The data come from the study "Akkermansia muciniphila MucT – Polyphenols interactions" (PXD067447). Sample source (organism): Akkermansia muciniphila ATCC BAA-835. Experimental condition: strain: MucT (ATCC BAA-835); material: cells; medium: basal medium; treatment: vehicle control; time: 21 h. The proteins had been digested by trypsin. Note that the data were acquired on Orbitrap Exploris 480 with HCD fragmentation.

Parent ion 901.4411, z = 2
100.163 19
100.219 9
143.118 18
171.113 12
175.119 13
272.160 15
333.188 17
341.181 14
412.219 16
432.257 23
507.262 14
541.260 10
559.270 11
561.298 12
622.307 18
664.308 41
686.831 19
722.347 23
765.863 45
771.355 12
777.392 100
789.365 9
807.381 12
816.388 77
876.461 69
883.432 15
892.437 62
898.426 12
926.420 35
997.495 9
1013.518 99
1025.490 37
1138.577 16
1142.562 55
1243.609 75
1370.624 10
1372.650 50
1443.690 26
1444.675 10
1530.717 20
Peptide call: GLTSAETEHVLCEVSAR (0.99)
Mods: none; Elemental formula: C74H124N22O28S; Theoretical neutral mass: 1800.8676 Da; Precursor mass error: +0.0 ppm; Bonds covered: 14 of 16; Source protein: Non-specific serine/threonine protein kinase (Amuc_1769, B2UMN1); Location: 459-475; Observed mass: 1800.868 Da
Peaks accounted for:
100.163 19 ?
100.219 9 ?
143.118 18 a2
171.113 12 b2
175.119 13 y1
272.160 15 b3
333.188 17 y3
341.181 14 b4-H2O
412.219 16 b5-H2O
432.257 23 y4
507.262 14 y9 2+
541.260 10 b6-H2O
559.270 11 b6
561.298 12 y5
622.307 18 y11 2+
664.308 41 y6
686.831 19 y12 2+
722.347 23 y13 2+
765.863 45 y14 2+
771.355 12 b8-H2O
777.392 100 y7
789.365 9 b8
807.381 12 y15-H2O 2+
816.388 77 y15 2+
876.461 69 y8
883.432 15 ?
892.437 62 precursor-H2O 2+
898.426 12 a9
926.420 35 b9
997.495 9 a10
1013.518 99 y9
1025.490 37 b10
1138.577 16 b11
1142.562 55 y10
1243.609 75 y11
1370.624 10 b13
1372.650 50 y12
1443.690 26 y13
1444.675 10 ?
1530.717 20 y14